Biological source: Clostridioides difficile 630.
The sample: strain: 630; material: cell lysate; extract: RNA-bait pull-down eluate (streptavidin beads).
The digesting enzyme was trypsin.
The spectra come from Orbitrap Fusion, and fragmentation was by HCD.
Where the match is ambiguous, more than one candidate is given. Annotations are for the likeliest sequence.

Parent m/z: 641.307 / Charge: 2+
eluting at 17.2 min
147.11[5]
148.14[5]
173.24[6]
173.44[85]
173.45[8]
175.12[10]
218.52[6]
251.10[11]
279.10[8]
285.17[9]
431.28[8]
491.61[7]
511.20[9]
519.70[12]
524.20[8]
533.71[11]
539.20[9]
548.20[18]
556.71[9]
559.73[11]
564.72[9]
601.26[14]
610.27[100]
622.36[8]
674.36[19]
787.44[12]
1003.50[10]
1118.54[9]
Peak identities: 147.11 [y1] | 251.10 [a2] | 279.10 [b2] | 431.28 [y3] | 559.73 [b9-NH3^2] | 674.36 [y5] | 787.44 [y6] | 1003.50 [y8] | 1118.54 [y9]
ID: YDDTINEQRK - 99%
Mods: none; Formula: C53H84N16O21; Calculated mass: 1280.5997 Da; Matched intensity: 21%; Bond coverage: 6 of 9; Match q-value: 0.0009; Organism: Clostridioides difficile; Neutral mass: 1280.599 Da